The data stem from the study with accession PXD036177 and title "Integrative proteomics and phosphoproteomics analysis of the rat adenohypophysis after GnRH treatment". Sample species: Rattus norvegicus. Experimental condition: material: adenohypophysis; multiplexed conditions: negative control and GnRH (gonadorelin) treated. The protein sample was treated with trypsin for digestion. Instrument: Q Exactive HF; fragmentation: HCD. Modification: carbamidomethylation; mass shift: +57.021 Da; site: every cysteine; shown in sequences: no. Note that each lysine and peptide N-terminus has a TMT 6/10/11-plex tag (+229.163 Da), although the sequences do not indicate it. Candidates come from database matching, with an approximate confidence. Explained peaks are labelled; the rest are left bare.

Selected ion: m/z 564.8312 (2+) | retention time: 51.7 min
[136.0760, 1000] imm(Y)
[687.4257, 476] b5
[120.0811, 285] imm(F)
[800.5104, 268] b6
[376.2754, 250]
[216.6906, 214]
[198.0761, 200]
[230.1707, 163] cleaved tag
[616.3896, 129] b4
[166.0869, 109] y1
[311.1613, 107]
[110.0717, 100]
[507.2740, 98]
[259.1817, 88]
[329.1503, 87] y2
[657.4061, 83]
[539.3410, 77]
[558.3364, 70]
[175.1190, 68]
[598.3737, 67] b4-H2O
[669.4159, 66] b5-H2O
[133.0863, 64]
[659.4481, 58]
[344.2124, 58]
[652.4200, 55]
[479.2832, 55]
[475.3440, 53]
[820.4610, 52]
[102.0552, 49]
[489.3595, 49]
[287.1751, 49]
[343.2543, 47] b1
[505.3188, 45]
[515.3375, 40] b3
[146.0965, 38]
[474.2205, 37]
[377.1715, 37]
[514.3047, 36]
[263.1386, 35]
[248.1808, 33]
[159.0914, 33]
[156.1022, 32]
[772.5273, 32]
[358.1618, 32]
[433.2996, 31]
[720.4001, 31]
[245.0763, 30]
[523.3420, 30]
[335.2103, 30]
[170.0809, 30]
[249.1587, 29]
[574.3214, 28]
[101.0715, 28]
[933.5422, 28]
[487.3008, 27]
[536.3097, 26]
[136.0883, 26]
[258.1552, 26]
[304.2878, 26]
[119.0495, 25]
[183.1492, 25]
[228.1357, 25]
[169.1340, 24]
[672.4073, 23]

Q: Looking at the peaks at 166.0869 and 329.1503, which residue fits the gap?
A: The residue mass of tyrosine (Y) is 163.0633, which matches the gap of 163.0634.

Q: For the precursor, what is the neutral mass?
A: Take the m/z, subtract 1.00728, multiply what remains by 2, and you get 1127.648 Da.

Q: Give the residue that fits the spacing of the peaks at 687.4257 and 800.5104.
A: Difference 113.0847, in line with leucine or isoleucine (L/I) (residue mass 113.0841).

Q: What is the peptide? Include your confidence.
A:
1. LATTALYF - 0.99

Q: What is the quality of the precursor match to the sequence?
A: Compared with the calculated m/z (564.8288), the error amounts to +4.3 ppm.

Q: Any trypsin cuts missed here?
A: No missed sites.

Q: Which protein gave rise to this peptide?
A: Heme oxygenase 2 (Hmox2, P23711), residues 68 to 75.

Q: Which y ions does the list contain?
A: y1 and y2.